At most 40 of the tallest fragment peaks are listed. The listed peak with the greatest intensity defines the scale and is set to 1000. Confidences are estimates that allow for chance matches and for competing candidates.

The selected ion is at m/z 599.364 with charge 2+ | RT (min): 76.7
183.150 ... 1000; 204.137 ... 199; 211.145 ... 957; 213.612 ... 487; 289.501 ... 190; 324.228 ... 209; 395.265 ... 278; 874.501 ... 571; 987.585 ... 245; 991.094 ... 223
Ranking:
#1 PLIALTGGIASGK (confidence 85%)
#2 PLLALTGGIASGK (confidence 5%)
Mass alone cannot separate the I and L versions.
Neutral mass: 1196.713 Da
Order not shown by the fragments: P1-L2, L5-S11, G12-K13
Peak annotations for the first candidate: a2 at 183.150 | y2 at 204.137 | b2 at 211.145 | b3 at 324.228 | b4 at 395.265 | y10 at 874.501 | y11 at 987.585

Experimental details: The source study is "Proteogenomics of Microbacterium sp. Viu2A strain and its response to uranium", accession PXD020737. The analysed material came from Microbacterium sp. The digesting enzyme was trypsin. Spectra from Q Exactive HF.